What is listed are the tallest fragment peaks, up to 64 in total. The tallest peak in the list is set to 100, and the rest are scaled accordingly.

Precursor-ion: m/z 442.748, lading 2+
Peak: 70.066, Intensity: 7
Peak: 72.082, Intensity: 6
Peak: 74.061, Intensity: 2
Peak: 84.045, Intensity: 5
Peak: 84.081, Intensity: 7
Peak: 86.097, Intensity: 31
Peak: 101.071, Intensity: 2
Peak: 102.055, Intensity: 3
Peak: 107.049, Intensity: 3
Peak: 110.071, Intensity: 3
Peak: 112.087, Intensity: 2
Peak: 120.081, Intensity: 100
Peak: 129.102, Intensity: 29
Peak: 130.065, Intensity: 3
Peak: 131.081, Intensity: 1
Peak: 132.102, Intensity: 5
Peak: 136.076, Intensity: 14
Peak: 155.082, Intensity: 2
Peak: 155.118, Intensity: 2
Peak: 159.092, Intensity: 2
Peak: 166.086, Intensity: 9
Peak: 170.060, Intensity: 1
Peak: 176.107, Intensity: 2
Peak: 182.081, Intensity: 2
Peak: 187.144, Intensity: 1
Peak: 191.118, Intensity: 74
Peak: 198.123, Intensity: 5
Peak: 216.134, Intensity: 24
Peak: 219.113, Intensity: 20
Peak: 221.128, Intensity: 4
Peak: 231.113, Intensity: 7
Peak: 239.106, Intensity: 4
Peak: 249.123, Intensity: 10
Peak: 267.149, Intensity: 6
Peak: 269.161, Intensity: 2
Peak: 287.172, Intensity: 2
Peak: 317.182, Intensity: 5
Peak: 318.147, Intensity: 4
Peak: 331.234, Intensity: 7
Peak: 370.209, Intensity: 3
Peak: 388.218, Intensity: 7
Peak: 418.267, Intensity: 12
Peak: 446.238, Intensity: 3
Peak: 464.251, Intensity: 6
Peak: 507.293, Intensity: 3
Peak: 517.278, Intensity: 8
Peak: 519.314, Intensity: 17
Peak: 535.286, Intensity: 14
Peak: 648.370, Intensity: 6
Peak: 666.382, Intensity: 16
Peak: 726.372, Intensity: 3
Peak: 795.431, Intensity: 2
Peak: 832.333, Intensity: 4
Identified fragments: 74.061 T immonium, 84.081 K-NH3 immonium, 86.097 L/I immonium, 120.081 F immonium, 132.102 y1+, 191.118 a2+, 198.123 internal SK-H2O, 216.134 internal SK, 219.113 b2+, 221.128 internal FT-CO, 231.113 internal FT-H2O, 249.123 internal FT, 269.161 internal SKA-H2O, 287.172 internal SKA, 317.182 internal TSK, 331.234 y3+, 388.218 internal TSKA, 418.267 y4+, 464.251 internal FTSK, 519.314 y5+, 648.370 y6-H2O+, 666.382 y6+
Rank 1: AFFTSKAL
Probability: 99%
Chemical formula: C43H65N9O11 | Monoisotopic mass: 883.4804 Da | Bond coverage: 5 of 7 | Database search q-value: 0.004 | Species: Homo sapiens | Neutral mass: 883.481 Da | Order not fixed by the main ion series: A1-F2, K6-A7

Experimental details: The sample was obtained from Homo sapiens. Conditions of this sample: extract: MHC class I immunoprecipitated peptides. Measurement was carried out with no protease digestion. Mass spectrometer used: orbitrap.